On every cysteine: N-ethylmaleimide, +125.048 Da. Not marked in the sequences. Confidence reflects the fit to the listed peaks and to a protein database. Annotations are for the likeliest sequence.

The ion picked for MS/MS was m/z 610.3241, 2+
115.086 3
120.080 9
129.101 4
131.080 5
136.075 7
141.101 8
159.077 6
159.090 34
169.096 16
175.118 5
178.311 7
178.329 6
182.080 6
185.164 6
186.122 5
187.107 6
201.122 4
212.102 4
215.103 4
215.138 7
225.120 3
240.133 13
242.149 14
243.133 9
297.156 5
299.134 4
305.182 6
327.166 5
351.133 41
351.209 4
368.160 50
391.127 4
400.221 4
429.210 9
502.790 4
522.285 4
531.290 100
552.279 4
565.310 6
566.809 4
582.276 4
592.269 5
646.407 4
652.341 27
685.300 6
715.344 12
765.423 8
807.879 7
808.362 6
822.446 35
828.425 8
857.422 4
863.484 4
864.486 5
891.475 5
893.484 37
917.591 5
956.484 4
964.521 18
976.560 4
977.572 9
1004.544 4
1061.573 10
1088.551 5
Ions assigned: y1 (175.118) | y5 (565.310) | y6 (652.341) | y7 (765.423) | y8 (822.446) | y9 (893.484) | y10 (964.521) | y11 (1061.573) | y11++ (531.290) | y12++ (566.809) | b2 (159.077) | b4 (327.166) | y11-H2O++ (522.285) | a2 (131.080) | int AP-CO (141.101) | int AP (169.096) | int SV (187.107) | int LS (201.122) | int APA (240.133) | int AGL (242.149) | int PAAG (297.156) | F immonium (120.080)
Sequence: SAPAAGLSSVFGR
Probability correct: 99%
Close rivals: nothing close
Mods: none; Formula: C53H86N16O17; Intensity explained: 51%; Bond coverage: 9 of 12; Termini: one end was not made by the enzyme

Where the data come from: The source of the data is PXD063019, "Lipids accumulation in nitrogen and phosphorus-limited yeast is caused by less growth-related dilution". Species listed for the study: Yarrowia lipolytica and Rhodotorula toruloides. Experimental condition: strain: IFO0880; material: cells; method: label-free data-dependent acquisition, Orbitrap Fusion Lumos. The peptides come from proteins digested with trypsin. Fragmentation type: HCD.